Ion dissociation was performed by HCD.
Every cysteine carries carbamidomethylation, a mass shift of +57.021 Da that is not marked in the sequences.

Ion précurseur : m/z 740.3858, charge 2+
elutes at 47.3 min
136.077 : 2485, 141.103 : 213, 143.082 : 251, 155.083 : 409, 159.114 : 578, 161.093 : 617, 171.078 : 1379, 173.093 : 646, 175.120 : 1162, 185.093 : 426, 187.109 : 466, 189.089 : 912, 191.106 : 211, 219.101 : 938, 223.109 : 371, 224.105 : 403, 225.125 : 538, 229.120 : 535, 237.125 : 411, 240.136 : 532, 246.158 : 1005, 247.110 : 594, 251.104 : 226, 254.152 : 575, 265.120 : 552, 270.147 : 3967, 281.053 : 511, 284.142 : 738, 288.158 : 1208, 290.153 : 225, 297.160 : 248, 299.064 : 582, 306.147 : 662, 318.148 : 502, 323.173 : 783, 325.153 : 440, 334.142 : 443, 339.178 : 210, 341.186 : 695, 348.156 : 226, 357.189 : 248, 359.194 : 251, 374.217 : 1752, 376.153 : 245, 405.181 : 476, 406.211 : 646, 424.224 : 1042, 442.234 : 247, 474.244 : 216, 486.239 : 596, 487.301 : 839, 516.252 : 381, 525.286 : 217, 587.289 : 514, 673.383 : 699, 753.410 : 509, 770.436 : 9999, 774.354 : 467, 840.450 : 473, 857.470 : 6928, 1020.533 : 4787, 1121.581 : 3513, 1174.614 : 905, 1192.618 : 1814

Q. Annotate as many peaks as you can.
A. {"y1 +R": 175.120, "y2 +A": 246.158, "y3 +Q": 374.217, "y4 +I": 487.301, "y5 +W": 673.383, "y6 +P": 770.436, "y7 +S": 857.470, "y8 +Y": 1020.533, "y9 +T": 1121.581, "y10 +A": 1192.618, "b2 +TS": 189.089, "b3 +V": 288.158, "b4 +A": 359.194, "y3-NH3": 357.189, "y6-NH3": 753.410, "y7-NH3": 840.450, "y10-H2O": 1174.614, "b2-H2O": 171.078, "b3-H2O": 270.147, "b4-H2O": 341.186, "b5-H2O": 442.234, "a2": 161.093, "internal AT-H2O": 155.083, "internal SV-CO": 159.114, "internal AT": 173.093, "internal SP": 185.093, "internal SV": 187.109, "internal YS-CO": 223.109, "internal TY-CO": 237.125, "internal TY-H2O": 247.110, "internal YS": 251.104, "internal TY": 265.120, "internal PW": 284.142, "internal YSP": 348.156, "internal PWIQ": 525.286, "Y immonium": 136.077}

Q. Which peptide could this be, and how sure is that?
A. TSVATYSPWIQAR
Assignment confidence: confident

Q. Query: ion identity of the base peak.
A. The peak at m/z 770.436 is assigned to y6, which represents the last 6 residues (PWIQAR), charge 1+.

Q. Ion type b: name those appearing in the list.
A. b2, b3 and b4.